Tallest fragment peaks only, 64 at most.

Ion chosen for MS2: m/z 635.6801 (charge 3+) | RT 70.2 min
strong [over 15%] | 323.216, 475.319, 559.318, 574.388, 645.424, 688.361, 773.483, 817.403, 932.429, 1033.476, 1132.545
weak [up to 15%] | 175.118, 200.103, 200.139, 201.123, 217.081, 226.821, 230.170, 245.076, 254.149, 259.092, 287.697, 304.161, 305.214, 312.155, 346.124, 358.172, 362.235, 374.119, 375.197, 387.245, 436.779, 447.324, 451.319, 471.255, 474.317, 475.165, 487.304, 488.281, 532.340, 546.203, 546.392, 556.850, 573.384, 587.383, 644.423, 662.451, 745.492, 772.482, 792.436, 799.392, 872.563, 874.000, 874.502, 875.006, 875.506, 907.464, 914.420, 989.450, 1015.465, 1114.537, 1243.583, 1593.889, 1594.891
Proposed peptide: (tmtpro)-GLVAQVTDEEALAER
ID confidence: almost certain
Other contenders: n/a
Modifications: a TMTpro tag on the N-terminus; Elemental formula: C75[13C]7H138N20[15N]2O29; Error: +0.5 ppm; Backbone bonds with an ion: 14 of 14; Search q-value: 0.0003; Precursor neutral mass: 1904.018 Da
Ion assignments: y1 +R 175.118, y2 +E 304.161, y3 +A 375.197, y4 +L 488.281, y5 +A 559.318, y6 +E 688.361, y7 +E 817.403, y8 +D 932.429, y9 +T 1033.476, y10 +V 1132.545, b1 +(tmtpro)-G 362.235, b2 +L 475.319, b3 +V 574.388, b4 +A 645.424, b5 +Q 773.483, y3-NH3 358.172, y4-NH3 471.255, y7-H2O 799.392, y8-H2O 914.420, y9-H2O 1015.465, y10-H2O 1114.537, y11-NH3 1243.583, a2 447.324, a3 546.392, a5 745.492, int. AQ 200.103, int. VT 201.123, int. TD 217.081, int. DE 245.076, int. EE 259.092, int. TDE 346.124, int. DEE 374.119, int. TDEE 475.165, intact tag 305.214

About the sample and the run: Peptides were produced with trypsin as the protease. Instrument for these spectra: Orbitrap Fusion Lumos.